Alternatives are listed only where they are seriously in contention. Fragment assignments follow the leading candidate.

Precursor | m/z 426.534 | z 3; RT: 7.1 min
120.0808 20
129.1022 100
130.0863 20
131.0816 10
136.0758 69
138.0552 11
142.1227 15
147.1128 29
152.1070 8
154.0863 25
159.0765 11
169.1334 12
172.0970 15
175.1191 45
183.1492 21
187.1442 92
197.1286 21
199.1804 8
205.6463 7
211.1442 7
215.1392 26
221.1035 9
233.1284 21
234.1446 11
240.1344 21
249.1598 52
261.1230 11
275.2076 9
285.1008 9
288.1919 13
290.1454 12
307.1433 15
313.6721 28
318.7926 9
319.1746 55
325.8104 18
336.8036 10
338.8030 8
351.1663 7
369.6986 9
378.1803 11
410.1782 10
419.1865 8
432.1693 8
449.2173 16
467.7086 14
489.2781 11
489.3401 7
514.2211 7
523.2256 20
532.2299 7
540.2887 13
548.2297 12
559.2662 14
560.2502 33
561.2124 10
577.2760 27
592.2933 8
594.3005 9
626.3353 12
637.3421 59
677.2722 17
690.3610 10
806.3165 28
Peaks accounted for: 175.1191 is y1 +R | 290.1454 is y2 +D | 419.1865 is y3 +E | 548.2297 is y4 +E | 677.2722 is y5 +E | 806.3165 is y6 +E | 467.7086 is y7++ +K | 532.2299 is y8++ +E | 215.1392 is b2 +TL | 523.2256 is y8-H2O++ | 197.1286 is b2-H2O | 187.1442 is a2
Top candidate: TLEKEEEEDR - 99%
Bond coverage: 8 of 9
Source protein: NACHT, LRR and PYD domains-containing protein 2 (NLRP2, Q9NX02)
Location: 516-525
Neutral mass: 1276.580 Da

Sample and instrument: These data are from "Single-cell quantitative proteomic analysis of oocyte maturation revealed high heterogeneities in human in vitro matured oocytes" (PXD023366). Source species: Homo sapiens. Conditions of this sample: material: oocyte (single cell); time: germinal vesicle stage; treatment: none (immature). Digestion of the proteins employed trypsin. Data were collected with HCD fragmentation on Q Exactive HF.